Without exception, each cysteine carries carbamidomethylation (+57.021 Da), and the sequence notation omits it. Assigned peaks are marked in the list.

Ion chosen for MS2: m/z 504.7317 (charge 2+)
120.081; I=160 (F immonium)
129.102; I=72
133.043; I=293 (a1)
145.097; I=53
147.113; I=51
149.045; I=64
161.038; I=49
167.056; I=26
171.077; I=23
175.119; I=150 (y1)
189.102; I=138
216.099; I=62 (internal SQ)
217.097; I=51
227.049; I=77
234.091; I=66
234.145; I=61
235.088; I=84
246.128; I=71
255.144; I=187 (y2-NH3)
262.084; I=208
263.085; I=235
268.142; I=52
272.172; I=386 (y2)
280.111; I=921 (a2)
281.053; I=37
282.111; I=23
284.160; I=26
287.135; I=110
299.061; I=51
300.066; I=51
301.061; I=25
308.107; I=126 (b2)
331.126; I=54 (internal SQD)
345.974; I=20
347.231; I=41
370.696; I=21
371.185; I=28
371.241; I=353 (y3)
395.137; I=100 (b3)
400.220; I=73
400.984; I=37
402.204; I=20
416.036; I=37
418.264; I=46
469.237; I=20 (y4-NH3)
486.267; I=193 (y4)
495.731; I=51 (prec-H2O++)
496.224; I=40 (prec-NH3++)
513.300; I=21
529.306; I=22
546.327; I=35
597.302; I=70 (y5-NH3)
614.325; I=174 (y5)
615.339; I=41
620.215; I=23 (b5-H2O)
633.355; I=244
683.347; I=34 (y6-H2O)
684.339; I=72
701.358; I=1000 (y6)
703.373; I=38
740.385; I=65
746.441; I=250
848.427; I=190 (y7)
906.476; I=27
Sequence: CFSQDVPR
Estimated confidence: very strong, 99%
Modified residues: only the fixed ones
Calculated mass: 1007.4495 Da
Intensity explained: 62%
Measured neutral mass: 1007.449 Da
Probable second peptide in the scan: TCISQALSK (2+), giving y1 147.11, y2 234.15, b2 262.08, y3 347.23, y4 418.26, y5 546.33, y6 633.36, y7 746.44, y8 906.48

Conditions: Digested with trypsin. Spectrometer: Q Exactive HF.